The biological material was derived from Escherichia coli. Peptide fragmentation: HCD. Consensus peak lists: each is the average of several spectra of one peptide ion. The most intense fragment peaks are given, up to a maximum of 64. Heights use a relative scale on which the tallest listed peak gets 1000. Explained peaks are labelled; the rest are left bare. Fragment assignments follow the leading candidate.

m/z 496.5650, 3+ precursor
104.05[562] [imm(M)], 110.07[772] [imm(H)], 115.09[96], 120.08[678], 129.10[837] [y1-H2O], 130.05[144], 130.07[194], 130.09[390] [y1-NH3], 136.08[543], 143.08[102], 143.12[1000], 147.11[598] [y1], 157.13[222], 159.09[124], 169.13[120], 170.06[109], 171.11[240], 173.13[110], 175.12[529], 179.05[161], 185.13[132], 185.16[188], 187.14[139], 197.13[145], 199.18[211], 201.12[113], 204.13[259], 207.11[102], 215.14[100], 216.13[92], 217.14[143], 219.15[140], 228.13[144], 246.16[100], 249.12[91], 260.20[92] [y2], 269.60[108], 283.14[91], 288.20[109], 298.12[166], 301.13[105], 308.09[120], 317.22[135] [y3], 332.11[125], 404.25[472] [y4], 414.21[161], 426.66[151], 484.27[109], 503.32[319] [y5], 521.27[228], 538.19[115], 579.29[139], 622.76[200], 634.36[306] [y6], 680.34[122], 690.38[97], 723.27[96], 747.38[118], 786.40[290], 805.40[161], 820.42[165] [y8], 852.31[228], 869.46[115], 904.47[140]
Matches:
- CPVCHQGEMVSGIK (very high, 99%)
Modified residues: none
Theoretical neutral mass: 1486.6731 Da